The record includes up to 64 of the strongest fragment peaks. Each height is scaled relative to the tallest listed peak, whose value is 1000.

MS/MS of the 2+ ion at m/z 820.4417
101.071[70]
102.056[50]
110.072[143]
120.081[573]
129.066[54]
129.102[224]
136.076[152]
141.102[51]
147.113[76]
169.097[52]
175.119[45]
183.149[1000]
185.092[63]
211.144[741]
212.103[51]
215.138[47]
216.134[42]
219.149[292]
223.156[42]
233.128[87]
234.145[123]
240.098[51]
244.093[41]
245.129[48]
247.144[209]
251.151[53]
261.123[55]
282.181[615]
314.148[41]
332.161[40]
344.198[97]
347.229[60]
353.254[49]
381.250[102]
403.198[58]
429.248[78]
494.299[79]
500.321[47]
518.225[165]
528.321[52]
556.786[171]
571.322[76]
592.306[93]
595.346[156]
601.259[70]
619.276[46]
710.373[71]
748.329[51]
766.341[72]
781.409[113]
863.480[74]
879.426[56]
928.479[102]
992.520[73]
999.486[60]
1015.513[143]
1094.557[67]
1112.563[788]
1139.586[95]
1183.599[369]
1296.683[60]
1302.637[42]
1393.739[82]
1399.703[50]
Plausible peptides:
1. VFPIAPSFADTFLSK [99%]
Molecular formula: C80H118N16O21
Share of listed intensity explained: 80%
Bonds covered: 13 of 14
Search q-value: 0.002
Measured neutral mass: 1638.869 Da
Peptide ends: one end was not made by the enzyme
Order not fixed by the main ion series: V1-F2
Fragment ions: 147.11 = y1 +K; 234.15 = y2 +S; 347.23 = y3 +L; 494.30 = y4 +F; 595.35 = y5 +T; 710.37 = y6 +D; 781.41 = y7 +A; 928.48 = y8 +F; 1015.51 = y9 +S; 1112.56 = y10 +P; 556.79 = y10 2+; 1183.60 = y11 +A; 592.31 = y11 2+; 1296.68 = y12 +I; 1393.74 = y13 +P; 247.14 = b2 +VF; 344.20 = b3 +P; 528.32 = b5 +IA; 129.10 = y1-H2O; 216.13 = y2-H2O; 1094.56 = y10-H2O; 219.15 = a2; 500.32 = a5; 141.10 = internal-AP-CO; 169.10 = internal-AP; 183.15 = internal-PI-CO; 185.09 = internal-PS; 211.14 = internal-PI; 245.13 = internal-FP; 282.18 = internal-PIA; 314.15 = internal-PSF-H2O; 332.16 = internal-PSF; 403.20 = internal-APSF; 429.25 = internal-FPIA; 518.23 = internal-PSFAD; 619.28 = internal-PSFADT; 120.08 = imm(F)

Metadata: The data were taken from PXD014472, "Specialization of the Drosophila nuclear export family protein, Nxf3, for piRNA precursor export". Source species: Drosophila melanogaster. The enzyme used for digestion was trypsin. The mass spectrometer used was Q Exactive HF, with HCD as the fragmentation method.